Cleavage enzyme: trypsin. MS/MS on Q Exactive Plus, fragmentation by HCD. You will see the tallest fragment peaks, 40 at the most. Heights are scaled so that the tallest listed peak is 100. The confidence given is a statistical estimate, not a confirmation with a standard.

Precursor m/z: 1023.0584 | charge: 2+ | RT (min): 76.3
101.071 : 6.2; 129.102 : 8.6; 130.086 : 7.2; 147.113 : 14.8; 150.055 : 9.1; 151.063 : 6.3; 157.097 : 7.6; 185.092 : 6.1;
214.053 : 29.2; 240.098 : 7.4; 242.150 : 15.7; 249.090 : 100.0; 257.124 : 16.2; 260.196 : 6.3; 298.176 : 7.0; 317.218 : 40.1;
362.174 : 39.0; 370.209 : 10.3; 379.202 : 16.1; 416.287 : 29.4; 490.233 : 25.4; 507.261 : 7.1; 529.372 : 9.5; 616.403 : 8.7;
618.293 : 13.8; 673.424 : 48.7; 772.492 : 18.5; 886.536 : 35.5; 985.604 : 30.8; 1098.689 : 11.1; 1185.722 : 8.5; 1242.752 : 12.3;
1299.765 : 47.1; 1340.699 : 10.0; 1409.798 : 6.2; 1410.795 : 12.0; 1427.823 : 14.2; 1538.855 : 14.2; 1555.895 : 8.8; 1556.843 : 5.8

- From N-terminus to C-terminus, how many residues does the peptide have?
  Residues: 20.

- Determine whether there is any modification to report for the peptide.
  Yes, report oxidation on M2.

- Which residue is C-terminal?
  Lysine (K).

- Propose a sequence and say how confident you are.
  TM(ox)IQQQGGSIVNVGSIVGLK (0.99)

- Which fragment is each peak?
  y1 (147.11); y2 (260.20); y3 (317.22); y4 (416.29); y5 (529.37); y6 (616.40); y7 (673.42); y8 (772.49); y9 (886.54); y10 (985.60); y11 (1098.69); y12 (1185.72); y13 (1242.75); y14 (1299.77); y15 (1427.82); b2 (249.09); b3 (362.17); b4 (490.23); b5 (618.29); y1-H2O (129.10); y1-NH3 (130.09); y15-NH3 (1410.80); y16-NH3 (1538.86); b2-CH4SO (185.09); b3-CH4SO (298.18); int(VG) (157.10); int(IQ) (242.15); int(QQ) (257.12); int(IQQ) (370.21); imm Q (101.07)

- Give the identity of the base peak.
  At m/z 249.090: b2, corresponding to the first 2 residues (TM), charge 1+.

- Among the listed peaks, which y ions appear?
  y1, y2, y3, y4, y5, y6, y7, y8, y9, y10, y11, y12, y13, y14 and y15.

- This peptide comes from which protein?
  3-oxoacyl-[acyl-carrier-protein] reductase (CBR4, Q8N4T8), residues 121 to 140.

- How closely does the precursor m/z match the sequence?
  Computed m/z 1023.0566, giving +1.7 ppm error.